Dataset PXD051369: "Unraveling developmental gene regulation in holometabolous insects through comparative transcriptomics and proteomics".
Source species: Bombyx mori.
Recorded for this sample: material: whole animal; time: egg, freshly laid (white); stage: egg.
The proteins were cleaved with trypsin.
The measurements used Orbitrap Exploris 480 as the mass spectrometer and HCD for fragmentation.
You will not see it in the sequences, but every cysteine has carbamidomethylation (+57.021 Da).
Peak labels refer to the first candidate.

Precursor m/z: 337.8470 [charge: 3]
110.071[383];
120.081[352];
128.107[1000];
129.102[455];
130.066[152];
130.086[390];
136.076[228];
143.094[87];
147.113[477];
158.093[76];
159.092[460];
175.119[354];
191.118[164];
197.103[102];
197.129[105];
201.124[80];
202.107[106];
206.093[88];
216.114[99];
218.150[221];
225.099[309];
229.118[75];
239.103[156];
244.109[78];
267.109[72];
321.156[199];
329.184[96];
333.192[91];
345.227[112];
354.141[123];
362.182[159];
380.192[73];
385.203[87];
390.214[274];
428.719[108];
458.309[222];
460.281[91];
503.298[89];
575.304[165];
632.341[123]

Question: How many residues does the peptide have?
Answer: The peptide has 8 residues.

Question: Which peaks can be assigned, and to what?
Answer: 110.071 Imm-H, 128.107 a1, 129.102 y1-H2O, 130.086 y1-NH3, 147.113 y1, 159.092 Imm-W, 197.103 int SH-CO, 216.114 int GW-CO, 225.099 int SH, 244.109 int GW, 267.109 int HE, 333.192 y2, 354.141 int SHE, 362.182 b3-H2O, 380.192 b3, 385.203 y6(2+), 390.214 y3, 428.719 y7(2+), 503.298 y4, 632.341 y5

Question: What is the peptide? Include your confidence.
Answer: [Acetyl]-LSHEIGWK
Estimated confidence: 0.85

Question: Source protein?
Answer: Large ribosomal subunit protein uL13 (RpL13A, Q5UAS5), residues 143 to 150.

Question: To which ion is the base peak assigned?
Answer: Peak m/z 128.107 -> a1: the first residue (L), charge 1+, minus CO.

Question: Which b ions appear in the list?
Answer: b3.